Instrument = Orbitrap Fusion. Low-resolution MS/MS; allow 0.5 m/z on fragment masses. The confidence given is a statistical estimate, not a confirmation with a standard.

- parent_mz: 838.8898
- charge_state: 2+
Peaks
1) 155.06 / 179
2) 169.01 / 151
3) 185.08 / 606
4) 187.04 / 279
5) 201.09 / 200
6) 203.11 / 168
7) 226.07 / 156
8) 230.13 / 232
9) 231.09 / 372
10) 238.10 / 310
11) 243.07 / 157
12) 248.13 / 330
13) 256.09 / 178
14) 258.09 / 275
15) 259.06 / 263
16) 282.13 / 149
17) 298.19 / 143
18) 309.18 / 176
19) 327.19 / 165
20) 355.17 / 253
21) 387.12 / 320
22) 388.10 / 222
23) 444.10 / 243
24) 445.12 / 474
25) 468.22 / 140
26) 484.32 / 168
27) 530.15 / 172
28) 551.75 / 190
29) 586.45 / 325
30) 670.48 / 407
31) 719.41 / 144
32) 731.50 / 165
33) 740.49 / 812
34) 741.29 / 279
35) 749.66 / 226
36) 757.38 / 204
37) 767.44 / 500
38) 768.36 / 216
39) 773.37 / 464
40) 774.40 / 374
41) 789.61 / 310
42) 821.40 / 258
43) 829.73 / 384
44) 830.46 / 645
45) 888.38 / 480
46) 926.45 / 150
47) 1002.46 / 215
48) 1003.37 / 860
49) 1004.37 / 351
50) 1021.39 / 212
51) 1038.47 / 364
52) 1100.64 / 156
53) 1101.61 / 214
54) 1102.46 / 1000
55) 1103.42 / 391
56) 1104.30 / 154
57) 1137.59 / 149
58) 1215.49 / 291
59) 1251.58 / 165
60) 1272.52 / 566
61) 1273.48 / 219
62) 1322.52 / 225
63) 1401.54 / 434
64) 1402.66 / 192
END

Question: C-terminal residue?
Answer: R (arginine).

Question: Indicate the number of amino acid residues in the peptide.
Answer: The peptide has 13 residues.

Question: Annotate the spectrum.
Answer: 185.08 is y1, 248.13 is a2, 258.09 is b2-H2O, 387.12 is b3-H2O, 444.10 is b4-H2O, 445.12 is b4-NH3 or y6 2+, 484.32 is y3, 551.75 is y8 2+, 773.37 is y5, 829.73 is p-H2O 2+, 888.38 is y6, 1003.37 is y7, 1004.37 is y7 iso1, 1102.46 is y8, 1103.42 is y8 iso1, 1215.49 is y9, 1272.52 is y10, 1273.48 is y10 iso1, 1401.54 is y11, 1402.66 is y11 iso1

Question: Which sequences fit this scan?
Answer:
  QFEGLVDDC(+57.02)EYK(+8.01)R(+10.01) (0.99)

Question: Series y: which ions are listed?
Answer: y1, y3, y5, y6, y7, y8, y9, y10 and y11.

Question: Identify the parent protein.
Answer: Disks large-associated protein 5 (DLGAP5, Q15398), residues 484 to 496.

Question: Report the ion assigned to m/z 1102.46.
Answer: Assignment for m/z 1102.46: y8, i.e. the last 8 residues (VDDCEYKR), charge 1+.